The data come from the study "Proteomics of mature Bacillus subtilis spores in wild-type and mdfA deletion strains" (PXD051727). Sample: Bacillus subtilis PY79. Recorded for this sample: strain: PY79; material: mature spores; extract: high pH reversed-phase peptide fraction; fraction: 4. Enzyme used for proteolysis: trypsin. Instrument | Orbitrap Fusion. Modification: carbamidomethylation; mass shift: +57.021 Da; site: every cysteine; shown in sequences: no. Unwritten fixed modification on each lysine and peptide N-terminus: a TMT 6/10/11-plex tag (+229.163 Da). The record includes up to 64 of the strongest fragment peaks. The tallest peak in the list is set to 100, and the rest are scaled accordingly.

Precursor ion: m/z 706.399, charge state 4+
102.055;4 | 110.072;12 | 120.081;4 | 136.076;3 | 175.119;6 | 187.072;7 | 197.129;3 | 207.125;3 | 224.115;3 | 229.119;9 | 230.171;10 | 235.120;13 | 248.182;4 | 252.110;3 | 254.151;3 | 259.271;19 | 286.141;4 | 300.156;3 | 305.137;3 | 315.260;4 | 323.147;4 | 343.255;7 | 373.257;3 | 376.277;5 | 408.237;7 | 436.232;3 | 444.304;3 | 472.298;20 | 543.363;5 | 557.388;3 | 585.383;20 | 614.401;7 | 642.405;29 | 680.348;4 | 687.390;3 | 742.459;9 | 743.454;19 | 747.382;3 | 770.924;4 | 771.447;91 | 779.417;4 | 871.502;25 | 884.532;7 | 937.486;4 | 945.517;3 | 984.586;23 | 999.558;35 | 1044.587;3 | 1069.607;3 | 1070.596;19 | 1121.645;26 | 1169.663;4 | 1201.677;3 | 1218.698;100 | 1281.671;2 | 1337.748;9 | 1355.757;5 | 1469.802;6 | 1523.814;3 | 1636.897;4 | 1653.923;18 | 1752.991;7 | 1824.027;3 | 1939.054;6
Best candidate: IELGEIDAVLANHPHIEQAAVVVR
Conf.: very strong
Alternative assignments: -
PTMs: only the fixed ones; Monoisotopic mass: 2821.5653 Da; Matched intensity: 89%; Bonds covered: 21 of 23; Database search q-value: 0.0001; Neutral mass: 2821.567 Da; Order not fixed by the main ion series: A20-V21
Peak identities:
imm. E 102.055
imm. H 110.072
y1 175.119
GE internal 187.072
HP-CO internal 207.125
NH-CO internal 224.115
ID internal 229.119
cleaved tag 230.171
HP internal 235.120
NH internal 252.110
DAV internal 286.141
ELG internal 300.156
a1 315.260
ANH internal 323.147
b1 343.255
y3 373.257
LANH internal 436.232
a2 444.304
b2 472.298
y5 543.363
a3 557.388
b3 585.383
y6 614.401
b4 642.405
y7 742.459
a5 743.454
y14++ 770.924
b5 771.447
y8 871.502
b6 884.532
y9 984.586
b7 999.558
b8 1070.596
y10 1121.645
b9 1169.663
y11-NH3 1201.677
y11 1218.698
y12-H2O 1337.748
y12 1355.757
y13 1469.802
y14-NH3 1523.814
y15-NH3 1636.897
y15 1653.923
y16 1752.991
y17 1824.027
y18 1939.054